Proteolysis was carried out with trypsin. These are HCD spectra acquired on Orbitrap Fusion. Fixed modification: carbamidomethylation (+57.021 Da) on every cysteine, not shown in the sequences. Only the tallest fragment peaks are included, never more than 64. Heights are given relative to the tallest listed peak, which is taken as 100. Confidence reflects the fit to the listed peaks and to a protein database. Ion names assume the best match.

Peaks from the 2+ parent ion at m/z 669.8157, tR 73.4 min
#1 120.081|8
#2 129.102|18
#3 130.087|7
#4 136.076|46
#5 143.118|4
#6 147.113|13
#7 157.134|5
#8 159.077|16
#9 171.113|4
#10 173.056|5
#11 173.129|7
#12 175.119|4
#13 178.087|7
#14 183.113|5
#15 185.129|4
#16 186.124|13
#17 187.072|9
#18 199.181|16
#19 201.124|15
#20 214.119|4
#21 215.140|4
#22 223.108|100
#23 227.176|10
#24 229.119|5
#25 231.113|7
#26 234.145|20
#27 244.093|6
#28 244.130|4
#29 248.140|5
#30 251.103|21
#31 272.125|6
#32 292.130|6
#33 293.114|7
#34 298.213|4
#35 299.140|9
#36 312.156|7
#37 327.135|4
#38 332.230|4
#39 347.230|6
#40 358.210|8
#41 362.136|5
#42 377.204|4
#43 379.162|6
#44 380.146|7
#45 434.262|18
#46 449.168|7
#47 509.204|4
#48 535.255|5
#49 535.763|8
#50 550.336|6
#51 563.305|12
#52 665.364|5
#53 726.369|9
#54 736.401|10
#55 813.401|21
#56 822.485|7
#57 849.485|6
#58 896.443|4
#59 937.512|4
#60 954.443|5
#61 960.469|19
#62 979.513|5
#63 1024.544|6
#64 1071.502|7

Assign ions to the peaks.
y1: 147.113
y2: 234.145
y3: 347.230
y4: 434.262
y5: 563.305
y6: 726.369
y7: 813.401
y8: 960.469
b2: 251.103
b3: 379.162
y1-H2O: 129.102
y1-NH3: 130.087
y9-NH3: 1071.502
y9-H2O 2+: 535.763
b3-NH3: 362.136
b4-NH3: 509.204
a2: 223.108
int(SI-CO): 173.129
int(SI-H2O): 183.113
int(SI): 201.124
int(YQ): 292.130
int(YE): 293.114
int(SYE): 380.146
imm F: 120.081
imm Y: 136.076

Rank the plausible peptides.
SYQFSYESISK - confident
Probable co-eluting peptide: DAGDELADFAGKK, 2+, precursor 668.82. Ions: b2 187.072, b3 244.093, y3 332.230, y5 550.336, y6 665.364, y7 736.401, y8 849.485